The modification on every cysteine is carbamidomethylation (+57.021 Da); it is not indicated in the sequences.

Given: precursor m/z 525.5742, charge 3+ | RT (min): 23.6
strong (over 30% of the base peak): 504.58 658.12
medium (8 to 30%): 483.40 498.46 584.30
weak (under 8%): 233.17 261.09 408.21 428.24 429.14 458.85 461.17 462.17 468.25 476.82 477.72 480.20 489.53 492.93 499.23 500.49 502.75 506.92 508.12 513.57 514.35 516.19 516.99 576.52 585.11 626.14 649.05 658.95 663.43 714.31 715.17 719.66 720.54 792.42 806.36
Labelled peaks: 462.17 (y4); 663.43 (y6); 429.14 (y8^2); 502.75 (y9^2); 584.30 (y10^2); 658.12 (y11^2); 714.31 (y12^2); 261.09 (b2); 428.24 (b6^2); 233.17 (a2)
Assignment: M[Oxidation]IM[Oxidation]YFHGSNSVTR 99%
Modified residues: oxidation on M1 and oxidation on M3; Molecular formula: C67H103N19O21S2; Backbone bonds with an ion: 8 of 12; Observed mass: 1573.701 Da; Residues whose order the peaks leave open: S8-N9, S10-R13

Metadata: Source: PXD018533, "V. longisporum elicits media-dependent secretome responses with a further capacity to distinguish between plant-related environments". The material is from Verticillium longisporum. Supernatant proteins precipitated with TCA/acetone, separated by 12% SDS-PAGE, lanes cut into ten slices, in-gel trypsin digestion; C18 PepMap nano-LC with LTQ Velos Pro MS/MS; Proteome Discoverer Sequest/Mascot search, spectral counting. Sample details: strain: Vl43; material: culture supernatant (exoproteome); medium: simulated xylem medium; time: 4 days in test medium after 4 days pre-culture. Proteins were digested with trypsin. The fragmentation method was CID, and the measurements were made on LTQ Orbitrap Velos. Fragments were measured at unit resolution, so match them within 0.5 m/z.